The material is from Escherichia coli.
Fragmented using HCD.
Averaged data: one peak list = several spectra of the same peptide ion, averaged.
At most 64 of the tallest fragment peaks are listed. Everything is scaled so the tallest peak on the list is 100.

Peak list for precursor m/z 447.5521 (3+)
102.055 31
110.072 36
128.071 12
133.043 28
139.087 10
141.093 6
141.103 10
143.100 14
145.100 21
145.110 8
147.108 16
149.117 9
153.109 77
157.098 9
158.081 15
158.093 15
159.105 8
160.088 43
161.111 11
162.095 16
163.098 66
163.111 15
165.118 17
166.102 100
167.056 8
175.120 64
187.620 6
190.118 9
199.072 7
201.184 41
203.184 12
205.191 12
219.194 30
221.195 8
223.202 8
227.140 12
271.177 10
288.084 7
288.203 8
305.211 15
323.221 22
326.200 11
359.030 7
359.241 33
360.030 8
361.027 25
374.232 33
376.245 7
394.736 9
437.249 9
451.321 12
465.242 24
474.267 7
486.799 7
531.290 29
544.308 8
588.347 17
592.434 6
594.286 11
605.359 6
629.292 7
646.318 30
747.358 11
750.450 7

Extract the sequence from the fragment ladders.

The precursor is at m/z 447.5521, its charge is 3+, and its neutral mass is 1339.634 Da.

Beginning at water plus a proton (19.018), read the y ions from the C-terminus:
y1 175.120: +156.102 = R
y2 288.203: +113.083 = L/I
y3 359.241: +71.038 = A
y4 474.267: +115.026 = D
y5 531.290: +57.023 = G
y6 646.318: +115.028 = a mass that would fit D
y7 747.358: +101.040 = T
Remainder from the last y ion to MH+: 593.28 = tentatively C + W, after taking off the terminal +304.21, order unknown

b series (read from the N-terminus; start 1.007, a proton):
b? 465.242: +464.235 = tentatively C + G, after taking off the terminal +304.21, order unknown
b? 594.286: +129.044 = E

Combined: [464.235 Da]ET[115.028 Da]GDALR. These steps give only the mass of each gap. L = Leu or Ile.

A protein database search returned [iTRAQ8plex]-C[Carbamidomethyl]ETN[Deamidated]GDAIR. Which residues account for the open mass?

464.235: [iTRAQ8plex]-C[Carbamidomethyl], 464.236 by calculation
115.028: N[Deamidated], 115.027 by calculation
Peptide mass: 1339.634 Da (calculated).

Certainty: high, 99%
Marked peaks: imm(E) (102.06), imm(C(cam)) (133.04), y1-NH3+ (158.09), y1+ (175.12), y2-NH3+ (271.18), internal N[Deamidated]GD (288.08), y2+ (288.20), tag ion (305.21), y3+ (359.24), a1+ (437.25), b1+ (465.24), y4+ (474.27), y5+ (531.29), b2+ (594.29), y6-NH3+ (629.29), y6+ (646.32), y7+ (747.36)